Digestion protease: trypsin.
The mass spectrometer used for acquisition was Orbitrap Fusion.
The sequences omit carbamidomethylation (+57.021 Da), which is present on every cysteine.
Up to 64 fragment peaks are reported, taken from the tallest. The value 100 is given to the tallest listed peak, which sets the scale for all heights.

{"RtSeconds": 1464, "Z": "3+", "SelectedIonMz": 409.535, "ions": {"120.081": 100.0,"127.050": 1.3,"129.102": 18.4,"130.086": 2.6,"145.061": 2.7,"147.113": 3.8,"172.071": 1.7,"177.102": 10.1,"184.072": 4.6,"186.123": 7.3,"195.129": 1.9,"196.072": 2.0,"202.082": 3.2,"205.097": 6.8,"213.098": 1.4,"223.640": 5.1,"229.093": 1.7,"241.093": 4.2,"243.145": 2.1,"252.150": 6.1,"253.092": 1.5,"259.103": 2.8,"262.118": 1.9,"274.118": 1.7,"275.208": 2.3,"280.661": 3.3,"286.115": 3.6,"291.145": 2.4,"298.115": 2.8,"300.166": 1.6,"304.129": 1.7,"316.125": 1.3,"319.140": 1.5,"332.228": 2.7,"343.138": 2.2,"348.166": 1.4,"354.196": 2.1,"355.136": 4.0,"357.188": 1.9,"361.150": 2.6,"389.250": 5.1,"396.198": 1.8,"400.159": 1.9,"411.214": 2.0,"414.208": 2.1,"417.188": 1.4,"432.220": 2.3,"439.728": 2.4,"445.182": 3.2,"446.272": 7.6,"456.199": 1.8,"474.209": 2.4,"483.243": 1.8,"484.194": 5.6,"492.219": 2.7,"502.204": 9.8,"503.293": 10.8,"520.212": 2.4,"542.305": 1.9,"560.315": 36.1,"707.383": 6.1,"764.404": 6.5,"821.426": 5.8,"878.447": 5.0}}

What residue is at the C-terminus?
Lysine, i.e. K.

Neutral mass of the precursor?
1225.583 Da [(m/z − 1.00728) × 3].

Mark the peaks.
- imm. F, 120.081
- y7, 560.315
- y1-H2O, 129.102
- y6, 503.293
- a2, 177.102
- b7-H2O, 502.204
- y5, 446.272
- internal-GK, 186.123
- b2, 205.097
- y9, 764.404
- y6++, 252.150
- y8, 707.383
- y10, 821.426
- y4, 389.250
- y5++, 223.640
- y11, 878.447
- internal-GGS-H2O, 184.072
- y1, 147.113
- y7++, 280.661
- internal-GGS, 202.082
- b6-H2O, 445.182
- internal-GGSG, 259.103
- a7, 492.219
- y3, 332.228
- internal-GS, 145.061
- y1-NH3, 130.086
- y11++, 439.728
- b7, 520.212
- y2, 275.208
- y8++, 354.196
- internal-GGK, 243.145
- y10++, 411.214
- y4++, 195.129
- b3, 262.118
- y12++, 483.243
- internal-GGGG, 229.093
- internal-GGG, 172.071
- internal-GGGK, 300.166
- internal-GGGF, 319.140
- internal-GS-H2O, 127.050

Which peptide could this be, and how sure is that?
FGGSGGGFGGGGGKK (0.99)